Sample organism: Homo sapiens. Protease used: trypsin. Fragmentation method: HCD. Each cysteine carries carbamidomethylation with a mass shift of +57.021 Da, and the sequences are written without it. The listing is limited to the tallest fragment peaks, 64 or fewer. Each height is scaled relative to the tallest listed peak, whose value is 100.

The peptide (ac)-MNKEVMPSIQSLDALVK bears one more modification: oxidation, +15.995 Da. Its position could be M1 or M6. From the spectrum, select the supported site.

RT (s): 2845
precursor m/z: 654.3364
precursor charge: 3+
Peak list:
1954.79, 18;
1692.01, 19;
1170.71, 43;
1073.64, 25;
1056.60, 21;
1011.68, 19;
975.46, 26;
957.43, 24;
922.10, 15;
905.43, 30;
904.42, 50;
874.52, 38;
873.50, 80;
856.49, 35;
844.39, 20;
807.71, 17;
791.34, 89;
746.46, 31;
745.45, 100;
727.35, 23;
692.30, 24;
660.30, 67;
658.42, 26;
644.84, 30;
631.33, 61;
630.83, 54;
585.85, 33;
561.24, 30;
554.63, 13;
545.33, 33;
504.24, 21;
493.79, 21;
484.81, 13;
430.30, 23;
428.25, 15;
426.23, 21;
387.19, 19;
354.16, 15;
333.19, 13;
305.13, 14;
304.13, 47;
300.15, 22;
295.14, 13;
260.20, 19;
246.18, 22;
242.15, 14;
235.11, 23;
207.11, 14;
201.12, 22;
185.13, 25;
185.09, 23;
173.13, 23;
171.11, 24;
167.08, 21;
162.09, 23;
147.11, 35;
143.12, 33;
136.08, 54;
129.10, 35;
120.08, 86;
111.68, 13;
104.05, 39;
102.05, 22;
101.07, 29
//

For b4 at 561.24 and b5 at 660.30, M1 gives a match and placement on M6 gives none. M1 is the modified position, so the peptide reads (ac)-M(ox)NKEVMPSIQSLDALVK.

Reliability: high, 90%
Annotated peaks:
147.11: y1
246.18: y2
430.30: y4
545.33: y5
658.42: y6
745.45: y7
873.50: y8
493.79: y9^2
585.85: y11^2
561.24: b4
660.30: b5
791.34: b6
129.10: y1-18
856.49: y8-17
428.25: y8-18^2
1056.60: y10-17
727.35: b6-64
957.43: b8-18
300.15: internal-LDA
387.19: internal-SLDA
101.07: imm. Q
102.05: imm. E
104.05: imm. M